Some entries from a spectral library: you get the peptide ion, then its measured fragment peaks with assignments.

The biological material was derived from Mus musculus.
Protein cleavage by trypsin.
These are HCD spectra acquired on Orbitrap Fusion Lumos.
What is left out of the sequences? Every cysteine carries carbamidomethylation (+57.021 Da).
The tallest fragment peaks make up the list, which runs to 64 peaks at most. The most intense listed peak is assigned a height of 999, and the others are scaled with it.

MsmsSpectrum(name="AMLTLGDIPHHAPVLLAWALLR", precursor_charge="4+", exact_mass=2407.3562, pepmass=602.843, masses=np.array([101.072,104.053,110.072,120.081,127.087,129.102,130.065,132.081,136.076,157.133,159.092,169.133,170.060,175.090,175.119,185.128,187.087,187.144,197.128,199.180,203.085,203.103,211.144,215.139,227.175,229.153,230.128,235.118,258.124,271.147,286.139,288.201,305.132,310.213,316.170,321.192,329.704,399.206,401.287,417.217,443.213,472.324,512.292,519.279,569.804,576.321,612.344,626.347,658.403,683.386,727.386,728.351,729.441,752.414,783.924,797.973,842.518,924.467,940.538,955.607,996.574,1037.543,1151.714,1222.753]), heights=np.array([57,58,62,447,822,149,185,145,143,65,794,203,126,783,355,118,134,500,194,124,918,60,65,328,61,71,62,69,195,63,60,140,64,196,66,280,64,155,420,188,130,934,135,190,148,122,69,213,999,65,228,206,809,144,180,60,194,148,156,59,66,157,176,61]), ann=["","immonium M","immonium H","","","","","","","internal LA-CO","immonium W","internal PV-CO","","a2","y1","internal LA","","internal LT-CO","internal PV","internal LL-CO","b2","","internal IP","internal LT","internal LL","","internal AW-CO","internal PH","internal AW","","internal LGD","y2","","internal PVL","b3","y5-NH3^2","y5^2","b4-H2O","y3","b4","internal PHHA","y4","b5-H2O","","","","","","y5","","b14^2","","y6","","b15^2","","y7","","","y8","y18^2","","y10","y11"])
Confidence in the match: 99%